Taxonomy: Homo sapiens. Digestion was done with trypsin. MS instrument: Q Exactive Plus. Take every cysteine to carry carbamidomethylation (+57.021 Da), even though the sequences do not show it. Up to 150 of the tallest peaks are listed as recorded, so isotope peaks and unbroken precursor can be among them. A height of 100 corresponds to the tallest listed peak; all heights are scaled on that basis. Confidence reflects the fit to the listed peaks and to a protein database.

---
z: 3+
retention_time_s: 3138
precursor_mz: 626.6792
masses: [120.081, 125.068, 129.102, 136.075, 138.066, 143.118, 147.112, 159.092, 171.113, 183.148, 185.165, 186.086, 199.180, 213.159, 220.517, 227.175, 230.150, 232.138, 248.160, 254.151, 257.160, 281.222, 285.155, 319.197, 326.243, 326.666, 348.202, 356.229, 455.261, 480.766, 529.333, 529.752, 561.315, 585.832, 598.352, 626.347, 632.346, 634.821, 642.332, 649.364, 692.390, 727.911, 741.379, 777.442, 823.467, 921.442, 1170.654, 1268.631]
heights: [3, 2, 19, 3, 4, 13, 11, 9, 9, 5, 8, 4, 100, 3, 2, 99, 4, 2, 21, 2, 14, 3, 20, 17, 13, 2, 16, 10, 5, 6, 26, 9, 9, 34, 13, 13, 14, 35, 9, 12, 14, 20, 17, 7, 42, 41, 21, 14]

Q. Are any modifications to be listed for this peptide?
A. Yes, the peptide carries phosphorylation on S13.

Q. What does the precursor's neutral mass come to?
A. (m/z − 1.00728) × 3 = 1877.016 Da.

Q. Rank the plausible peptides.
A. LLVAGGVPLHPQS[+79.9663]PLATK, firm, 99%

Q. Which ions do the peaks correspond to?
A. 147.112 -> y1 | 248.160 -> y2 | 319.197 -> y3 | 529.333 -> y5 | 921.442 -> y8 | 529.752 -> y9²⁺ | 1268.631 -> y11 | 634.821 -> y11²⁺ | 741.379 -> y14²⁺ | 227.175 -> b2 | 326.243 -> b3 | 129.102 -> y1-H2O | 230.150 -> y2-H2O | 598.352 -> y6-H3PO4 | 823.467 -> y8-H3PO4 | 480.766 -> y9-H3PO4²⁺ | 1170.654 -> y11-H3PO4 | 585.832 -> y11-H3PO4²⁺ | 692.390 -> y14-H3PO4²⁺ | 727.911 -> y15-H3PO4²⁺ | 777.442 -> y16-H3PO4²⁺ | 199.180 -> a2 | 143.118 -> int. VA-CO | 171.113 -> int. VA | 185.165 -> int. LV-CO | 186.086 -> int. AGG | 213.159 -> int. LV | 254.151 -> int. GVP | 285.155 -> int. VAGG | 348.202 -> int. PLH